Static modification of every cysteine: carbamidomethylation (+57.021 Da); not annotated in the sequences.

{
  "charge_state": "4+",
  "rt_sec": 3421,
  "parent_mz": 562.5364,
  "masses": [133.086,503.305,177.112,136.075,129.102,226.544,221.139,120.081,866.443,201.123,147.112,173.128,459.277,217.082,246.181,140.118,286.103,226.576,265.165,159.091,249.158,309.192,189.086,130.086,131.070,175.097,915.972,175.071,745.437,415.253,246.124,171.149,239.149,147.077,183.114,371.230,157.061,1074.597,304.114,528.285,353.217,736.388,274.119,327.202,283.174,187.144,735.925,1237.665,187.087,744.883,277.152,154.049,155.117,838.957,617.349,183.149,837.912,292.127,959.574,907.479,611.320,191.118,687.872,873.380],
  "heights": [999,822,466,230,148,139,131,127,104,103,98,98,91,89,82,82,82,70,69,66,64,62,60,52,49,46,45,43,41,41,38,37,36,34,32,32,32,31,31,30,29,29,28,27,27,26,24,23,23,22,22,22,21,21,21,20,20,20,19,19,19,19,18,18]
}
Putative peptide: LSSEVGWNHYDTIKELEVK
Assignment confidence: confident, 99%
Chemical formula: C101H155N25O33; Monoisotopic mass: 2246.1219 Da; Precursor mass error: -2.4 ppm
Ion assignments:
| m/z | ion |
|---|---|
| 136.075 | imm Y |
| 129.102 | y1-H2O |
| 866.443 | y14 2+ |
| 201.123 | b2 |
| 147.112 | y1 |
| 173.128 | a2 |
| 246.181 | y2 |
| 286.103 | internal SSE-H2O |
| 159.091 | imm W |
| 130.086 | y1-NH3 |
| 915.972 | y15 2+ |
| 745.437 | y6 |
| 183.114 | b2-H2O |
| 371.230 | internal IKE |
| 1074.597 | y9 |
| 304.114 | internal SSE |
| 353.217 | internal IKE-H2O |
| 1237.665 | y10 |
| 744.883 | y12 2+ |
| 617.349 | y5 |
| 837.912 | y13 2+ |
| 959.574 | y8 |
| 687.872 | y11 2+ |

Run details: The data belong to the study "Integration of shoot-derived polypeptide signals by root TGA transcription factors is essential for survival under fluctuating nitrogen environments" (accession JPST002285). The sample material stems from Arabidopsis thaliana. The peptides come from proteins digested with trypsin. Instrument and fragmentation method: Orbitrap Exploris 480, HCD.